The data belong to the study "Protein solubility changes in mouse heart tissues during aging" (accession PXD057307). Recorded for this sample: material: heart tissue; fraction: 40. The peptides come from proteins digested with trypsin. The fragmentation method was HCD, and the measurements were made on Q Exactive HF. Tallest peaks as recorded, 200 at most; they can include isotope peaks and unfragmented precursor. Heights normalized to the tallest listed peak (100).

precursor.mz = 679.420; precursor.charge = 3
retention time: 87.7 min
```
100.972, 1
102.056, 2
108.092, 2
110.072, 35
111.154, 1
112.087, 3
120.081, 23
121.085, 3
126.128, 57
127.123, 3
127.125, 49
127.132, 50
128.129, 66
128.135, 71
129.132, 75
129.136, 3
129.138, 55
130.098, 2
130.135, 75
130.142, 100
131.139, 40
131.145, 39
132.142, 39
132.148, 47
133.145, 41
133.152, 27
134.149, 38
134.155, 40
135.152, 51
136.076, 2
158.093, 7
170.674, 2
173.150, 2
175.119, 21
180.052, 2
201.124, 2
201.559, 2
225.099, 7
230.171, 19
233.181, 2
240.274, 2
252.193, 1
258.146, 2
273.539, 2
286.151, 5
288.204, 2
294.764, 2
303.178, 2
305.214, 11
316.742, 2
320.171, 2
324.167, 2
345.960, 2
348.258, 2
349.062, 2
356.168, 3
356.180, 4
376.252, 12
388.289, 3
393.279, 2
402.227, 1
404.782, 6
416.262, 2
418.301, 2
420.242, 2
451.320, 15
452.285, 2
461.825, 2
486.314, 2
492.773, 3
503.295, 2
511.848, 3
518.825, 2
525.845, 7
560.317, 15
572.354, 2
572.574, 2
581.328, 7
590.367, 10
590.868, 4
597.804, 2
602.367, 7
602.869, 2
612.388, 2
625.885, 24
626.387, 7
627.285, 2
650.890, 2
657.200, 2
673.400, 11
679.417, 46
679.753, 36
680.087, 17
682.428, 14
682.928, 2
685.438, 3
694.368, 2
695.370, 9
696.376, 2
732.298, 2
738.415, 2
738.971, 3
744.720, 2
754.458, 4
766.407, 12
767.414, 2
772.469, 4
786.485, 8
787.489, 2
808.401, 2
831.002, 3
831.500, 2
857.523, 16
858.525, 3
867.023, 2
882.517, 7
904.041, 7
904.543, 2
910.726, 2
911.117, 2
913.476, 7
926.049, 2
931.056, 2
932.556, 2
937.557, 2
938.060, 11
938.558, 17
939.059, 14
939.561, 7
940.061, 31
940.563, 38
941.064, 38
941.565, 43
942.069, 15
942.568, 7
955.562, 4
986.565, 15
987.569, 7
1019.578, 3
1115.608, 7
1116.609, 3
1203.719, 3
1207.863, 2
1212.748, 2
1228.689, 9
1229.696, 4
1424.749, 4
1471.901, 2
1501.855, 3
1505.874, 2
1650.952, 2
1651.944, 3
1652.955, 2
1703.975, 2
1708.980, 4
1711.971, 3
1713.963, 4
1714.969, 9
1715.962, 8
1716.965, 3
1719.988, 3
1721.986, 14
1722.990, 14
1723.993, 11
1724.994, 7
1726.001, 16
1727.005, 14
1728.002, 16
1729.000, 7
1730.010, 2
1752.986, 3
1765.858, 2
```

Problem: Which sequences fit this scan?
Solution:
- (+304.21)-AK(+304.21)LEEAILGSIGAR | secure

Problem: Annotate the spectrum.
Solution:
175.119,y1+
303.178,y3+
416.262,y4+
503.295,y5+
560.317,y6+
673.400,y7+
786.485,y8+
857.523,y9+
986.565,y10+
1115.608,y11+
1228.689,y12+
831.002,y13++
376.252,b1+
404.782,b2++
525.845,b4++
590.367,b5++
625.885,b6++
682.428,b7++
738.971,b8++
158.093,y1-NH3+
286.151,y3-NH3+
348.258,a1+
679.417,precursor+++
258.146,LGS internal
102.056,imm E
112.087,imm R-NH3
305.214,tag ion
126.128,reporter
127.123,reporter
127.125,reporter
127.132,reporter
128.129,reporter
128.135,reporter
129.132,reporter
129.136,reporter
129.138,reporter
130.135,reporter
130.142,reporter
131.139,reporter
131.145,reporter
132.142,reporter
132.148,reporter
133.145,reporter
133.152,reporter
134.149,reporter
134.155,reporter
135.152,reporter
590.868,b5++ iso1
626.387,b6++ iso1
679.753,precursor+++ iso1
680.087,precursor+++ iso2
682.928,b7++ iso1
787.489,y8+ iso1
831.500,y13++ iso1
858.525,y9+ iso1
987.569,y10+ iso1
1116.609,y11+ iso1
1229.696,y12+ iso1

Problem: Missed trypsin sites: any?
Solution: Missed sites: 1, after K2.